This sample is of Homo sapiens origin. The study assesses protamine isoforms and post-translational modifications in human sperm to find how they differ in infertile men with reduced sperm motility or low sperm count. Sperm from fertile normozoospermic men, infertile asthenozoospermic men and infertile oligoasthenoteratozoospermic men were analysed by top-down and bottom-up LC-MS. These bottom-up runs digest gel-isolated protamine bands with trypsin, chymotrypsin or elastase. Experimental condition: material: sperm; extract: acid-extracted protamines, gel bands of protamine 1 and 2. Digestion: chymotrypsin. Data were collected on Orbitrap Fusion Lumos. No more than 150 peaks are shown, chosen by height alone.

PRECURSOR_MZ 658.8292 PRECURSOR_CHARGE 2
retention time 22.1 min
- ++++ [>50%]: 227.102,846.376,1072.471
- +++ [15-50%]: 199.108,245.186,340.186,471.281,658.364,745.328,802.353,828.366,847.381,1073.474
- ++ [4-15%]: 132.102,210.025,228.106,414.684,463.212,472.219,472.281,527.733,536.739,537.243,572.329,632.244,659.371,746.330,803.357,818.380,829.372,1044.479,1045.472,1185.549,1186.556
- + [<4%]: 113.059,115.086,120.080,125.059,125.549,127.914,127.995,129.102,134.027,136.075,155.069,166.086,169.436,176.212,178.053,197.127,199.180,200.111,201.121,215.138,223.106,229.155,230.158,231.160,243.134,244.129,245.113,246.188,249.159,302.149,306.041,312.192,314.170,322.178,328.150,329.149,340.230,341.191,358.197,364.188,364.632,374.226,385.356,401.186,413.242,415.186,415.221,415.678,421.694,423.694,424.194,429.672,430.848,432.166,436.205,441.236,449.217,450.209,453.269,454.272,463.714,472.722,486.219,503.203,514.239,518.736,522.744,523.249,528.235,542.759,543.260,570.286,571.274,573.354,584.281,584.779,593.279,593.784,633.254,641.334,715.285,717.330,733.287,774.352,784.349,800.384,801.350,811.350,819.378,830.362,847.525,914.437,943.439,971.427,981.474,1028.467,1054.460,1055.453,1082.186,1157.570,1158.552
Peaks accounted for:
y(1) 132.102
LT-18 internal 197.127
TP internal 199.108
TP internal iso1 200.111
LT internal 215.138
PE internal 227.102
PE internal iso1 228.106
EL internal 243.134
y(2) 245.186
y(2) iso1 246.188
LTP internal 312.192
AEL internal 314.170
PEL-18 internal 322.178
TPE internal 328.150
PEL internal 340.186
PEL internal iso1 341.191
y(3) 374.226
b(7)-18^2 414.684
b(7)-18^2 iso1 415.186
AELT internal 415.221
b(7)^2 423.694
b(7)^2 iso1 424.194
b(3) 432.166
ELTP internal 441.236
y(4)-18 453.269
y(4)-18 iso1 454.272
b(8)-18^2 463.212
b(8)-18^2 iso1 463.714
y(4) 471.281
b(8)^2 472.219
y(4) iso1 472.281
b(8)^2 iso1 472.722
b(4) 503.203
b(9)-18^2 527.733
b(9)-18^2 iso1 528.235
b(9)^2 536.739
b(9)^2 iso1 537.243
y(5) 572.329
b(10)-18^2 584.281
b(10)-18^2 iso1 584.779
b(10)^2 593.279
b(10)^2 iso1 593.784
b(5) 632.244
a(6) 717.330
b(6) 745.328
b(6) iso1 746.330
a(7) 818.380
a(7) iso1 819.378
b(7)-18 828.366
b(7)-18 iso1 829.372
b(7) 846.376
b(7) iso1 847.381
a(9) 1044.479
b(9)-18 1054.460
b(9) 1072.471
b(9) iso1 1073.474
b(10) 1185.549
b(10) iso1 1186.556
Candidates, best first:
#1 C(cam)N(deam)RAELTPELL (0.99)
Modified residues: carbamidomethylation on C1 and deamidation on N2
Calculated monoisotopic mass: 1315.6442 Da
Mass error: -0.3 ppm
Matched intensity: 80%
Bonds covered: 8 of 10
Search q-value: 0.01
Observed mass: 1315.644 Da
Order taken from the database: C1-R3